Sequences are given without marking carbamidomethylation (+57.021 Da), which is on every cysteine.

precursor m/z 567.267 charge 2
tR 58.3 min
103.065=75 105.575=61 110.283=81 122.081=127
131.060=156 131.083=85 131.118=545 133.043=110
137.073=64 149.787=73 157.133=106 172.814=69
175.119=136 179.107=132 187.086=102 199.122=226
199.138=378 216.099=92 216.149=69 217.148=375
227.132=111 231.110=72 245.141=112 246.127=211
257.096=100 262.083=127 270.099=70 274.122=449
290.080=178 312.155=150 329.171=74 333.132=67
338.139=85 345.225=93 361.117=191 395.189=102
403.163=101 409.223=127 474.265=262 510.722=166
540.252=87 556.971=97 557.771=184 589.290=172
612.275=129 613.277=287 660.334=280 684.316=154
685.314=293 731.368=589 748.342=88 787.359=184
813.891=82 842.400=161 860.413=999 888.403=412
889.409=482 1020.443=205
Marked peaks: y1 175.119; y3 345.225; y4 474.265; y5 589.290; y6 660.334; y7 731.368; y8 860.413; y9 1020.443; y9^2+ 510.722; b2 274.122; b3 403.163; y8-H2O 842.400; a2 246.127; internal CEA 361.117; Imm-C(cam) 133.043
Putative peptide: LCEAADEAVR, secure
PTMs: only the fixed ones
Chemical formula: C45H76N14O18S
Calculated mass: 1132.5183 Da
Share of listed intensity explained: 38%
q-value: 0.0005
Source protein: glutamate synthase (ferredoxin) (LOC112286024, A0A7I4EPB0)
Organism: Physcomitrium patens
Measured neutral mass: 1132.519 Da
Order not shown by the fragments: A8-V9

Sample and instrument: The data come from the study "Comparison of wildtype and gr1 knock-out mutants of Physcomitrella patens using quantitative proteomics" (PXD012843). Sample source (organism): Physcomitrium patens. The study asks how loss of the plastid/mitochondrial glutathione reductase GR1 affects the moss proteome and redox balance. Wild-type background (redox sensor line) and gr1 knockout protonema were metabolically labelled with 15N and mixed, under low light or after 1 h of high light, with one label swap per light condition. Experimental condition: material: protonema; treatment: low light; mixed genotypes: wild type background (plastid roGFP2 sensor line) and gr1 knockout. Proteins were digested with trypsin. MS2 spectra: HCD, acquired on Q Exactive.